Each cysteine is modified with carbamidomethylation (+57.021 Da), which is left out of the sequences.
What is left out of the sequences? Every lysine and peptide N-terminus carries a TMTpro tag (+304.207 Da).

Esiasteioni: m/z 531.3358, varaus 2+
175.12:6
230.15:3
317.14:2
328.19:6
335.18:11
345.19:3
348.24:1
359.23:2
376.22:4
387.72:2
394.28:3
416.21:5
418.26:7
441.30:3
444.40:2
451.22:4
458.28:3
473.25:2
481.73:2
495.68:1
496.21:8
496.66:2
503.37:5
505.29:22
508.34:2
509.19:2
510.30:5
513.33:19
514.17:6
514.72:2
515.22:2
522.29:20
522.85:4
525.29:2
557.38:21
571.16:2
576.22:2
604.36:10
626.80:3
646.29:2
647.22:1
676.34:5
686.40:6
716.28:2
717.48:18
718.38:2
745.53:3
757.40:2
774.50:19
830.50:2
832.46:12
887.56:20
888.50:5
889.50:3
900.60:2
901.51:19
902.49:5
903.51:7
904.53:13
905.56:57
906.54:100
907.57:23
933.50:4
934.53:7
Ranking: {"AEVLGLR": 0.99}
Molecular formula: C41[13C]7H85N11[15N]2O13
Explained intensity: 31%
Bond coverage: 6 of 6
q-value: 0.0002
Observed mass: 1060.657 Da
Residues the ladder does not order: none
Fragment annotation:
175.12:6 "y1"
230.15:3 "?"
317.14:2 "?"
328.19:6 "y3-NH3"
335.18:11 "?"
345.19:3 "y3"
348.24:1 "?"
359.23:2 "?"
376.22:4 "b1"
387.72:2 "?"
394.28:3 "?"
416.21:5 "?"
418.26:7 "?"
441.30:3 "y4-NH3"
444.40:2 "?"
451.22:4 "?"
458.28:3 "y4"
473.25:2 "?"
481.73:2 "?"
495.68:1 "?"
496.21:8 "?"
496.66:2 "?"
503.37:5 "?"
505.29:22 "b2"
508.34:2 "?"
509.19:2 "?"
510.30:5 "?"
513.33:19 "?"
514.17:6 "?"
514.72:2 "?"
515.22:2 "?"
522.29:20 "prec-H2O^2"
522.85:4 "?"
525.29:2 "?"
557.38:21 "y5"
571.16:2 "?"
576.22:2 "?"
604.36:10 "b3"
626.80:3 "?"
646.29:2 "?"
647.22:1 "?"
676.34:5 "?"
686.40:6 "y6"
716.28:2 "?"
717.48:18 "b4"
718.38:2 "b4 M+1"
745.53:3 "?"
757.40:2 "?"
774.50:19 "b5"
830.50:2 "?"
832.46:12 "?"
887.56:20 "b6"
888.50:5 "b6 M+1"
889.50:3 "?"
900.60:2 "?"
901.51:19 "?"
902.49:5 "?"
903.51:7 "?"
904.53:13 "?"
905.56:57 "?"
906.54:100 "?"
907.57:23 "?"
933.50:4 "?"
934.53:7 "?"

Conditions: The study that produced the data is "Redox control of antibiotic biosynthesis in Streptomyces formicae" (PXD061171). The sample was sourced from Streptomyces formicae. Experimental condition: material: whole-cell biomass; medium: SFM agar; time: 5 days growth. Protease for the digest: trypsin. How were the spectra acquired? On Orbitrap Eclipse, using CID. MS2 resolution: low (0.5 m/z tolerance).